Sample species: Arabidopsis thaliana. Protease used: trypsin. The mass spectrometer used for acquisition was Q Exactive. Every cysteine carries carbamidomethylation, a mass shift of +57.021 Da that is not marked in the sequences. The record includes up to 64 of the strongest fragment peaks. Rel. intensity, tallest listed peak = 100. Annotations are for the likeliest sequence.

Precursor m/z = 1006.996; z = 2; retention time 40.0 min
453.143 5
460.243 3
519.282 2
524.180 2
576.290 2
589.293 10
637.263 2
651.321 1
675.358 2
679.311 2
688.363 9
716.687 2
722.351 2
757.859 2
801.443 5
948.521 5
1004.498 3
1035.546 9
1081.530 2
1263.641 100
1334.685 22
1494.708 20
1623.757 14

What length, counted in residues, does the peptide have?
Its length is 18 residues.

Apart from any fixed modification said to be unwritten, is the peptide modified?
No.

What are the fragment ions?
- 589.293: y(6)
- 688.363: y(7)
- 801.443: y(8)
- 948.521: y(9)
- 1035.546: y(10)
- 1263.641: y(12)
- 1334.685: y(13)
- 1494.708: y(14)
- 1623.757: y(15)
- 519.282: b(4)
- 679.311: b(5)
- 651.321: a(5)
- 453.143: internal YEC
- 524.180: internal YECA
- 675.358: internal PMSFIV

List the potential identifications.
* LLYECAPMSFIVEQAGGK [99%]

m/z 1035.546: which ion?
Peak at m/z 1035.546, assigned y(10): the last 10 residues (SFIVEQAGGK), charge 1+.

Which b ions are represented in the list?
b4 and b5.